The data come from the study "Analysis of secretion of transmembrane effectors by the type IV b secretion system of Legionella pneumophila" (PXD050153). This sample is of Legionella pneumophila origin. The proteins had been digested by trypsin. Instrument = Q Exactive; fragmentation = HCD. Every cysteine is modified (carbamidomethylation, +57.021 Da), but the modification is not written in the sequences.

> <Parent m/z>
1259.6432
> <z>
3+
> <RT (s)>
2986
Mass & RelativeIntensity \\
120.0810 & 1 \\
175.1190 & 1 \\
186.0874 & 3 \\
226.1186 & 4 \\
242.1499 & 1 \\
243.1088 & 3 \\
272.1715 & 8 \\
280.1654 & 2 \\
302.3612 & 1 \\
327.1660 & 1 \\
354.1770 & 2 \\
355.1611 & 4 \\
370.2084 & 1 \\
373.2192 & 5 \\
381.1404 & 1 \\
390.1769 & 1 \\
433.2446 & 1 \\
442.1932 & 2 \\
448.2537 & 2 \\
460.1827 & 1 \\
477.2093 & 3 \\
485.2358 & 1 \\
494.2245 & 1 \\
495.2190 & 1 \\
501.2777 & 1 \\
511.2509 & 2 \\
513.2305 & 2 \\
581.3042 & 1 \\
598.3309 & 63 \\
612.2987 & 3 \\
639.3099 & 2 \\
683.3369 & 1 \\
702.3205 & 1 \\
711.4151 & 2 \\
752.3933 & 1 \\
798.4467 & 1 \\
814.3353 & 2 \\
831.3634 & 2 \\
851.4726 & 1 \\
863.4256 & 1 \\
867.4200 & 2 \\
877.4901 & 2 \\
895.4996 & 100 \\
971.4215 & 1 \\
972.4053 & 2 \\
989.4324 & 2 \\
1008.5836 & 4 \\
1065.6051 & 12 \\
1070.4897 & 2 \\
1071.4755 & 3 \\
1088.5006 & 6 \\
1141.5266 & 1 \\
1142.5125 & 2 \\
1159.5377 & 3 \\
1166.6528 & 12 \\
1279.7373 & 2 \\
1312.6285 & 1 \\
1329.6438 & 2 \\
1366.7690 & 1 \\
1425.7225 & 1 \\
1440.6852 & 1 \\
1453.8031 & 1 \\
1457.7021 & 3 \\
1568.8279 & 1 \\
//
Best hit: NAGFSPQESAVAGLQGPDLQQLDSSITGIPSIPGATPR
Reliability: 0.99
Runners-up: nothing close
Mods: none
Molecular formula: C163H262N46O57
Calculated mass: 3775.9017 Da
Share of listed intensity explained: 93%
Precursor neutral mass: 3775.908 Da
Peak identities:
- y1, 175.1190
- y2, 272.1715
- y3, 373.2192
- y5, 501.2777
- y6, 598.3309
- y7, 711.4151
- y8, 798.4467
- y9, 895.4996
- y9++, 448.2537
- y10, 1008.5836
- y11, 1065.6051
- y12, 1166.6528
- y13, 1279.7373
- y14, 1366.7690
- y15, 1453.8031
- y16, 1568.8279
- b2, 186.0874
- b3, 243.1088
- b4, 390.1769
- b5, 477.2093
- b7, 702.3205
- b8, 831.3634
- b10, 989.4324
- b11, 1088.5006
- b12, 1159.5377
- b14, 1329.6438
- b15, 1457.7021
- y6-NH3, 581.3042
- y9-H2O, 877.4901
- b5-NH3, 460.1827
- b8-NH3, 814.3353
- b10-H2O, 971.4215
- b10-NH3, 972.4053
- b11-H2O, 1070.4897
- b11-NH3, 1071.4755
- b12-H2O, 1141.5266
- b12-NH3, 1142.5125
- b14-NH3, 1312.6285
- b15-NH3, 1440.6852
- internal PQ, 226.1186
- internal LQ, 242.1499
- internal PGAT, 327.1660
- internal PQE, 355.1611
- internal LQQ, 370.2084
- internal SPQE, 442.1932
- internal DLQQ, 485.2358
- internal PQESA, 513.2305
- internal PQESAV, 612.2987
- immonium F, 120.0810